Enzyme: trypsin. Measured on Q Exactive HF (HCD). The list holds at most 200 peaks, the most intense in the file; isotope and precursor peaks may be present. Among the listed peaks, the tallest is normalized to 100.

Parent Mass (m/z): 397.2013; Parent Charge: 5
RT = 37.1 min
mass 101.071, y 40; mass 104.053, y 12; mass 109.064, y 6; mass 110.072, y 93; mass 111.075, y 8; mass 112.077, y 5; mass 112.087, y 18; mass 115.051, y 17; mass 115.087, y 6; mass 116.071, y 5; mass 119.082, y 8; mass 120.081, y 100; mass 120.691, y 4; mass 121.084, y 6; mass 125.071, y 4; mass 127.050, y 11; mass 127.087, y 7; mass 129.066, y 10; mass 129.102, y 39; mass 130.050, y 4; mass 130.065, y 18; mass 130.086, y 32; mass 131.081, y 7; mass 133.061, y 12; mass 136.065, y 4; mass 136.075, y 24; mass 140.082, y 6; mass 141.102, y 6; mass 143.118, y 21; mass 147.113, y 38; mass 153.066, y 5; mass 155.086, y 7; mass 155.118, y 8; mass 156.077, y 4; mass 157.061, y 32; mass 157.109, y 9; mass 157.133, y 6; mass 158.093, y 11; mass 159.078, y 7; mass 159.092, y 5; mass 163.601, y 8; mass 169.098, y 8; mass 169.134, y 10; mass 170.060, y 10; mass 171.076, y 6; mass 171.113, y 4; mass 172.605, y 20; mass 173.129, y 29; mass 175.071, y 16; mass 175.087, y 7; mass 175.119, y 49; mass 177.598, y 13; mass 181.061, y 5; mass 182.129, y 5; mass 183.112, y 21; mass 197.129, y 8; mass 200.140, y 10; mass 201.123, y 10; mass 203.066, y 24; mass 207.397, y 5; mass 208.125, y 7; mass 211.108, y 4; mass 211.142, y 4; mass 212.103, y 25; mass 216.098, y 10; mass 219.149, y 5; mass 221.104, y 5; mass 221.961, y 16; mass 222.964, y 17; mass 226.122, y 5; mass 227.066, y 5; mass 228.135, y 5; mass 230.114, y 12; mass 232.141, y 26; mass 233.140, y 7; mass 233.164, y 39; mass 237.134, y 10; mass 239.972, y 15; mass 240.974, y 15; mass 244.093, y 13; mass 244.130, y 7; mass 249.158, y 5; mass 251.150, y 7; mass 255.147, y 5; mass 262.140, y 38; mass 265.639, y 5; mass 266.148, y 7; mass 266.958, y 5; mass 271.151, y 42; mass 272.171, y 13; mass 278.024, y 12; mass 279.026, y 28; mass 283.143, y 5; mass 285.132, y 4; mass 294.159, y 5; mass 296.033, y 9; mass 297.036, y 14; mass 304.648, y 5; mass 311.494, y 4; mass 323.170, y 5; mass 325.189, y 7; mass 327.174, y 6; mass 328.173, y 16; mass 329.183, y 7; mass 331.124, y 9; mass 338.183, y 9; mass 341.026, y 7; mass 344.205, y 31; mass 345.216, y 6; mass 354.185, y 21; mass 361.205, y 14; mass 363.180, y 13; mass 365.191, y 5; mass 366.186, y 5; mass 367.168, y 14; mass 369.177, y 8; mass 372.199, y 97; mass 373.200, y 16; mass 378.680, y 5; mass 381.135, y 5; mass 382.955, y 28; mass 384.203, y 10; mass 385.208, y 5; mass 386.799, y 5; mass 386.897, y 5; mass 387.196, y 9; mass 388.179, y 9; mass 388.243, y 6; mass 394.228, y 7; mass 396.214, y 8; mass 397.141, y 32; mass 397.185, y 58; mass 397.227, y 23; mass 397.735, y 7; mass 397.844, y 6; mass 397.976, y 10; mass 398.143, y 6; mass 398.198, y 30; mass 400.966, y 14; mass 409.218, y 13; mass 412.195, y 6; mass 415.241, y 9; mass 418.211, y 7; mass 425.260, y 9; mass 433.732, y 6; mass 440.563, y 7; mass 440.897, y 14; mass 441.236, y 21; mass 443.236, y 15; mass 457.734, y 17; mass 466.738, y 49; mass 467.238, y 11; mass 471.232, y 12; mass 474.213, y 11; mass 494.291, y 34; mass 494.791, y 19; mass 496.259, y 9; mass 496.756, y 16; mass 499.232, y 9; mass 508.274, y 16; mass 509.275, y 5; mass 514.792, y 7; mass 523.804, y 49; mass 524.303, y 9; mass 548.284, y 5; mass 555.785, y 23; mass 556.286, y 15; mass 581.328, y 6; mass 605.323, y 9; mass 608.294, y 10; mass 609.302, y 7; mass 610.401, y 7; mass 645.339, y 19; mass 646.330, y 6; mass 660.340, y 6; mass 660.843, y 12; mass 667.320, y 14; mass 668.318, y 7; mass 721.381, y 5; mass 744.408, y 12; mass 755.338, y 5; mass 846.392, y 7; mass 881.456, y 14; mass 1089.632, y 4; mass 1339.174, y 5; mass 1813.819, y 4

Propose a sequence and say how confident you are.
RNTASDQVTQHVHFVDK
Reliability: 0.99

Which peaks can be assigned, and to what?
120.08 is imm F | 372.20 is b3 | 110.07 is imm H | 271.15 is b2 | 101.07 is imm Q | 129.10 is y1-H2O | 262.14 is y2 | 147.11 is y1 | 130.09 is y1-NH3 | 344.21 is a3 | 555.79 is y9 2+ | 441.24 is y7 2+ | 354.19 is b3-H2O | 645.34 is y5 | 112.09 is imm R-NH3 | 373.20 is b3 13C | 496.76 is y8-NH3 2+ | 508.27 is y4 | 556.29 is y9 2+ 13C | 443.24 is b4 | 361.21 is y3 | 881.46 is y7 | 177.60 is b3-H2O 2+ | 660.84 is y11-NH3 2+ | 744.41 is y6 | 384.20 is internal VHF | 499.23 is internal HFVD | 331.12 is internal SDQ | 415.24 is a4 | 496.26 is y8-H2O 2+ | 605.32 is y10 2+ | 111.08 is imm H 13C | 329.18 is internal QVT | 244.13 is y2-H2O | 660.34 is y11-H2O 2+ | 121.08 is imm F 13C | 509.28 is y4 13C | 385.21 is internal VHF 13C | 755.34 is b7-H2O | 365.19 is internal QHV | 265.64 is b5 2+ | 323.17 is y5 2+

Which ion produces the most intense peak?
Peak at m/z 120.081, assigned imm F: the immonium ion of phenylalanine.

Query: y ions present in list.
y1, y2, y3, y4, y5, y6, y7, y9 and y10.

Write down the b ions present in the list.
b2, b3, b4 and b5.

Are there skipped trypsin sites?
1, after R1.